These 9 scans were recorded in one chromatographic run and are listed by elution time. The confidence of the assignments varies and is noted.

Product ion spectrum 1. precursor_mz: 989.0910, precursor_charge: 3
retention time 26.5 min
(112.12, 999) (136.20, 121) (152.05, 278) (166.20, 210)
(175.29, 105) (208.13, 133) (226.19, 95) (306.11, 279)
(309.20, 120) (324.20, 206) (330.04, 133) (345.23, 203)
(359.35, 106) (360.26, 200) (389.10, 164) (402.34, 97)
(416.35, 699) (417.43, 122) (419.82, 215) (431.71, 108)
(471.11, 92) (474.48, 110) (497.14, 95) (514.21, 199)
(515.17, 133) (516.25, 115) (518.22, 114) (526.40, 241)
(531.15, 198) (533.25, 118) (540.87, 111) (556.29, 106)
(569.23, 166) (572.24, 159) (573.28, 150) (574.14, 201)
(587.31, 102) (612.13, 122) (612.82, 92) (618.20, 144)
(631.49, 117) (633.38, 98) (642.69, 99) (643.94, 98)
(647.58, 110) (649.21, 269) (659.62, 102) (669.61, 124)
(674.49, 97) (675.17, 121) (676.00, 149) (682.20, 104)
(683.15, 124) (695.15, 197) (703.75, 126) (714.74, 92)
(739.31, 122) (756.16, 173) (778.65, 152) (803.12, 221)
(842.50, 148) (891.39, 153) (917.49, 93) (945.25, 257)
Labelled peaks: none
Best match: unidentified

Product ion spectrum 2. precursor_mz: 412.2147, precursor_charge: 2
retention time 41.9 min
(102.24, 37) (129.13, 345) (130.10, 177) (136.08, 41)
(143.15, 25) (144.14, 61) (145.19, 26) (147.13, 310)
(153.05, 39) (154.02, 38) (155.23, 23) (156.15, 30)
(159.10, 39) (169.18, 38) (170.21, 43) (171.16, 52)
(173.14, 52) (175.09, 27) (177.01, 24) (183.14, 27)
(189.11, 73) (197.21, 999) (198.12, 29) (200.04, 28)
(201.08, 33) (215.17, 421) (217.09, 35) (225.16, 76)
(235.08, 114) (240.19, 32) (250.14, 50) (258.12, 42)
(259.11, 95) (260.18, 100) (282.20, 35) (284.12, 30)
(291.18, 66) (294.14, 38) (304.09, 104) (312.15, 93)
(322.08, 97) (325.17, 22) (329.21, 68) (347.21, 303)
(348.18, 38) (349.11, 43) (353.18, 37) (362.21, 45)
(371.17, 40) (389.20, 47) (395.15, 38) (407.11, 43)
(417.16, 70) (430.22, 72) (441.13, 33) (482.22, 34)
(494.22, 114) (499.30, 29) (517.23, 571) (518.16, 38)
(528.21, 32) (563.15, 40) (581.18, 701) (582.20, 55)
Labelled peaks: {"y1": 147.13, "y2": 260.18, "y3": 347.21, "y4": 494.22, "y5": 581.18, "y1-H2O": 129.13, "y3-H2O": 329.21, "b2-H2O": 225.16, "b3-H2O": 312.15, "a2": 215.17, "y5 isotope": 582.20}
Best match: EISM(+15.99)SIK
Conf.: 0.90
Not ruled out: nothing close
PTMs: oxidation on M4; Backbone bonds with an ion: 5 of 6; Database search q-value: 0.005

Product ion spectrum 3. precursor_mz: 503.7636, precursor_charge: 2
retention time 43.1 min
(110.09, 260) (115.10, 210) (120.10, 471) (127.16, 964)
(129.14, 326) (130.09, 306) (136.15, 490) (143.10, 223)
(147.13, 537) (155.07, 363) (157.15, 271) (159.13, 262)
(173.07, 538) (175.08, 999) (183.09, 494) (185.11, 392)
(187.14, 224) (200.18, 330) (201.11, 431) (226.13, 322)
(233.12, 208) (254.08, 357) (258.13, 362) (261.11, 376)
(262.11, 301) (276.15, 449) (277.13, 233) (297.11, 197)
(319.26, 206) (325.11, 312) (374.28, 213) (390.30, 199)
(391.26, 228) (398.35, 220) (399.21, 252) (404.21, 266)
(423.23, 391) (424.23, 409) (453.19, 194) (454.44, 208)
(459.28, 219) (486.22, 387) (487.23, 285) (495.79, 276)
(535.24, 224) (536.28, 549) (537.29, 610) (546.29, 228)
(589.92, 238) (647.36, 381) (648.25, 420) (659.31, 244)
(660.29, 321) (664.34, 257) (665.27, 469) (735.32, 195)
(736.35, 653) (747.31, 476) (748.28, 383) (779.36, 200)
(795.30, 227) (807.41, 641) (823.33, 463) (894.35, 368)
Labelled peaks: {"y1": 147.13, "y2": 276.15, "y3": 423.23, "y4": 536.28, "y5": 664.34, "y6": 735.32, "y7(2+)": 404.21, "b2": 201.11, "y1-H2O": 129.14, "b2-H2O": 183.09, "b3-H2O": 254.08, "b4-H2O": 325.11, "b5-H2O": 453.19, "a2": 173.07, "imm. F": 120.10}
Best match: EAAAQLFEK
Conf.: 0.99
Not ruled out: nothing close
PTMs: none; Backbone bonds with an ion: 7 of 8; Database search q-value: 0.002

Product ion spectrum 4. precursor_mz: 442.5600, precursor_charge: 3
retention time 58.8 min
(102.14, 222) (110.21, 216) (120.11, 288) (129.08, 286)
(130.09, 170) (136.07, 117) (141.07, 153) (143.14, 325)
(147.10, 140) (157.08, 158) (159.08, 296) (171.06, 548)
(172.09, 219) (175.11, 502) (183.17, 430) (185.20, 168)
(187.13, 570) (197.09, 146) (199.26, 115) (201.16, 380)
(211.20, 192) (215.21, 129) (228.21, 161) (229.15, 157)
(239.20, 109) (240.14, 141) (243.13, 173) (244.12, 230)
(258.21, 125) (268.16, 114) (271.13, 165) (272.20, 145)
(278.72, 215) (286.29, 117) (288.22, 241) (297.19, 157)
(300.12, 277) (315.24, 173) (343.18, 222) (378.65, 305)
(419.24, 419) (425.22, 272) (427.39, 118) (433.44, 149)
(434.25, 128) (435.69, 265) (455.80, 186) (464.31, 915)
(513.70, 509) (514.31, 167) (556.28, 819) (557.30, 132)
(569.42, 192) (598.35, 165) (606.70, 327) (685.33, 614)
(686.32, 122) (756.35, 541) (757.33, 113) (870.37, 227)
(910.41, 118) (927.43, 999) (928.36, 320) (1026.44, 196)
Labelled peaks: none
Best match: no peptide assigned

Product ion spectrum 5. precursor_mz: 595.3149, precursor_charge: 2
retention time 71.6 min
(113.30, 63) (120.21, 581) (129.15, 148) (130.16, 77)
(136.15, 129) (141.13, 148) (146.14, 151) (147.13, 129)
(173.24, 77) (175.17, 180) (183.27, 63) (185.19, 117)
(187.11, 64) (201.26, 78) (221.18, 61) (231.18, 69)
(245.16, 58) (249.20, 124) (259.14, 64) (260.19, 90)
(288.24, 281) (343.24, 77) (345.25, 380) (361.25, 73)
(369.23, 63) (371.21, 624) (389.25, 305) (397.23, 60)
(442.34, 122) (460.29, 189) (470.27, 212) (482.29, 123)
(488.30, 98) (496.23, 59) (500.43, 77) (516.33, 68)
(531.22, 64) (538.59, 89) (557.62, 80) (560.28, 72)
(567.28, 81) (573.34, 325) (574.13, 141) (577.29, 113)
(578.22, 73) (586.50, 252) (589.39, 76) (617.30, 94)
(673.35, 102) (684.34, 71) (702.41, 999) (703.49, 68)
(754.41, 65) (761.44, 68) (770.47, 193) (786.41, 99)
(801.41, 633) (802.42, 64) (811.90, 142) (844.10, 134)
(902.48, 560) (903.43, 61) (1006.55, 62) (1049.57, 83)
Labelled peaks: none
Best match: unknown

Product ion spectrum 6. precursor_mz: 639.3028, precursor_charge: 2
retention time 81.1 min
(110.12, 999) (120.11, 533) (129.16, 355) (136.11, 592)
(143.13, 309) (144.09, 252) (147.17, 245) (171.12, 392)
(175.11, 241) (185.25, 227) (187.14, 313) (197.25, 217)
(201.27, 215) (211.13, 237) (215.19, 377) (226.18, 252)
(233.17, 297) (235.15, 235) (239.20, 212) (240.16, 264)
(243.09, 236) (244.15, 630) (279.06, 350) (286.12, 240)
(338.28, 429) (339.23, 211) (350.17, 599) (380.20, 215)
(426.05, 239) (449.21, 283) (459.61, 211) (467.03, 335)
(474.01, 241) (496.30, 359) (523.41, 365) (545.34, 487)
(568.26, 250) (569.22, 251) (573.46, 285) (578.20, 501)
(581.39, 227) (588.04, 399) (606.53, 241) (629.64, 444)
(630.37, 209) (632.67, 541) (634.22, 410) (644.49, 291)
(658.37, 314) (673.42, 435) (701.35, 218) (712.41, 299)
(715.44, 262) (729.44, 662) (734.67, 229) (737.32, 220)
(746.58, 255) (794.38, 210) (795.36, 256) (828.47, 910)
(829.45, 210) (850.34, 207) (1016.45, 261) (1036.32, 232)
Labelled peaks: none
Best match: no confident match

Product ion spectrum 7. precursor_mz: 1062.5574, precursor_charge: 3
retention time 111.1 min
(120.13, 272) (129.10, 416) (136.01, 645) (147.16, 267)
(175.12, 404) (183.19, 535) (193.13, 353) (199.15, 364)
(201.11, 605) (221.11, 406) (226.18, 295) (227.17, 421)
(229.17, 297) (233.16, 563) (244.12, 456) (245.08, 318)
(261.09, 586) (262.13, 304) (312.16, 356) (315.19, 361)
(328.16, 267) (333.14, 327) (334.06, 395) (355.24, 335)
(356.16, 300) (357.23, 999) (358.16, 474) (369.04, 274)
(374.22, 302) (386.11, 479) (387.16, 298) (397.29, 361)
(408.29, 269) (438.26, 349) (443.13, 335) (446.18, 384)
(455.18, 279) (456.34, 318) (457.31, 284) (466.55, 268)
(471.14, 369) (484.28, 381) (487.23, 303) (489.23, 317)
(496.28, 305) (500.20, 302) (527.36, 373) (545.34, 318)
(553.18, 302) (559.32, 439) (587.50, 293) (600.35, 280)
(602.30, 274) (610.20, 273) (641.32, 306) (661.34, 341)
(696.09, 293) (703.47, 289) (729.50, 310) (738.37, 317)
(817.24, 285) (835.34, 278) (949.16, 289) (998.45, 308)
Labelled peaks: none
Best match: no reliable match

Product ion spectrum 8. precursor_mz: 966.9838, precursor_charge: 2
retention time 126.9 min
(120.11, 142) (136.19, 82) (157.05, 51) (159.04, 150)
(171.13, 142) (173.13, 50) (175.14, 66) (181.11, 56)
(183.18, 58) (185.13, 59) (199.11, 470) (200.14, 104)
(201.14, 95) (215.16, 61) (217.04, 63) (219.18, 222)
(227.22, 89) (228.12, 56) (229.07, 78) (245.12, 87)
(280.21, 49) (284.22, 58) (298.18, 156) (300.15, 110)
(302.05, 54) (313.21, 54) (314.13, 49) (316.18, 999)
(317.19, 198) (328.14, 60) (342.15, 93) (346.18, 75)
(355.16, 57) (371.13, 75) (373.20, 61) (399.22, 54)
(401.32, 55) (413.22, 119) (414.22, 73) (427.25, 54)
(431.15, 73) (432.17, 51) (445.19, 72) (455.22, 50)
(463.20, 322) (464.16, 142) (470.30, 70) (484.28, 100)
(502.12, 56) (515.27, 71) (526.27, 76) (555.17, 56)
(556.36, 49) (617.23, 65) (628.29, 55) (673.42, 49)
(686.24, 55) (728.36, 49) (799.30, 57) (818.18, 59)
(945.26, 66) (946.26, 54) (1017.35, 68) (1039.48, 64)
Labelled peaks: {"y2": 219.18, "y3": 316.18, "y4": 463.20, "b3": 373.20, "b4": 502.12, "b5": 617.23, "b8": 945.26, "y3-H2O": 298.18, "y4-H2O": 445.19, "b3-H2O": 355.16, "b4-H2O": 484.28, "b6-H2O": 686.24, "b7-H2O": 799.30, "imm. F": 120.11}
Best match: ADWEDSLQALDLIFPTV
Conf.: 0.90
Not ruled out: nothing close
PTMs: none; Backbone bonds with an ion: 7 of 16; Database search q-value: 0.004

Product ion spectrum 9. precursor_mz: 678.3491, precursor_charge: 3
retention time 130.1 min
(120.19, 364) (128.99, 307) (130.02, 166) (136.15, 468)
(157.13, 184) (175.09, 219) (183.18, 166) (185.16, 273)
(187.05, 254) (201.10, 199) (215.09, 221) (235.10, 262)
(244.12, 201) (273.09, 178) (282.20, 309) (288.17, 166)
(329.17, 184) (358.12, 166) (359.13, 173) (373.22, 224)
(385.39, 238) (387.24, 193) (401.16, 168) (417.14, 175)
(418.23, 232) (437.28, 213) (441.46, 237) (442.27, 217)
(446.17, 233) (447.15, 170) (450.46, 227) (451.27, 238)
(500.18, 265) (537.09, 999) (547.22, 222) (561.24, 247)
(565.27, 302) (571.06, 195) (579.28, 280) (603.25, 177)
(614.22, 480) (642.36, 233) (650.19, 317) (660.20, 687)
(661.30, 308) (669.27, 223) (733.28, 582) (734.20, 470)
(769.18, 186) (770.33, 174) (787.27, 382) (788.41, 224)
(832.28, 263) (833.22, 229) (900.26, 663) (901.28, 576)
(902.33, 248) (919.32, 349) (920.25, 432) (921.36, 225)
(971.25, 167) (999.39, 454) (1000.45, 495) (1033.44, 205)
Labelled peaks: none
Best match: unidentified

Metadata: Source species: Salmonella phage SPN3US. Sample details: material: cells; medium: M9CA medium with glucose. Proteins were digested with trypsin. MS used: Orbitrap Fusion Lumos. Expect fragment mass errors of up to 0.5 m/z.